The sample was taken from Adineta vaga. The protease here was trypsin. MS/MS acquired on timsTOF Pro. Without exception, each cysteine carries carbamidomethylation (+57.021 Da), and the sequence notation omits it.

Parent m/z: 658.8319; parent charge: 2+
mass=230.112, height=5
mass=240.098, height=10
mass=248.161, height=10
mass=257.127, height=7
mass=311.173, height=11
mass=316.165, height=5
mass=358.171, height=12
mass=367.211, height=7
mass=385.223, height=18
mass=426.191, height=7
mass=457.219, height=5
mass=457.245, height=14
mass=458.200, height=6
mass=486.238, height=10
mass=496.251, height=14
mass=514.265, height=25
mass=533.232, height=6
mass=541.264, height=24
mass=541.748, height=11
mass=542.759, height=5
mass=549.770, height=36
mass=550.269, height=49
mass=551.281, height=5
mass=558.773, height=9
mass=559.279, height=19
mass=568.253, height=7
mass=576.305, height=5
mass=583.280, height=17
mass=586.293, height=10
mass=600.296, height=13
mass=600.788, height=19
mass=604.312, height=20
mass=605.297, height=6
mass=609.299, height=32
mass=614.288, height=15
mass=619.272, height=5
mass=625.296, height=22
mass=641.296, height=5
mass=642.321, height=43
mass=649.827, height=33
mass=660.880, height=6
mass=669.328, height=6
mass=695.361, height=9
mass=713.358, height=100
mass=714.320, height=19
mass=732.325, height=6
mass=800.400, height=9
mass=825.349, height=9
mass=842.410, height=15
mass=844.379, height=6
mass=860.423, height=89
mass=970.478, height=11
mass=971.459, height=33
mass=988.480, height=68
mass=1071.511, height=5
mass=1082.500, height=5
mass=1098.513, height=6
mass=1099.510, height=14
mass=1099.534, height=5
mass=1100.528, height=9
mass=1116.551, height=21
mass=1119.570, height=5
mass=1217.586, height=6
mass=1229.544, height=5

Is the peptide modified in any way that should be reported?
No modification to report.

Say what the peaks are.
ion	m/z
y2	248.161
y3	385.223
y4	514.265
y5	642.321
y6	713.358
y7	860.423
y8	988.480
y9	1116.551
y9²⁺	558.773
y10	1217.586
y10²⁺	609.299
b4	457.245
b5	604.312
y3-H2O	367.211
y4-H2O	496.251
y5-NH3	625.296
y6-H2O	695.361
y7-H2O	842.410
y8-H2O	970.478
y8-NH3	971.459
y8-NH3²⁺	486.238
y9-H2O	1098.513
y9-NH3	1099.510
y9-H2O²⁺	549.770
y9-NH3²⁺	550.269
y10-H2O²⁺	600.296
y10-NH3²⁺	600.788
b3-H2O	311.173
b5-H2O	586.293
precursor-H2O²⁺	649.827
int TQ	230.112
int QQ	257.127
int TQQ	358.171

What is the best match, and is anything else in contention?
VTQQFAQEHTK (prob. 99%)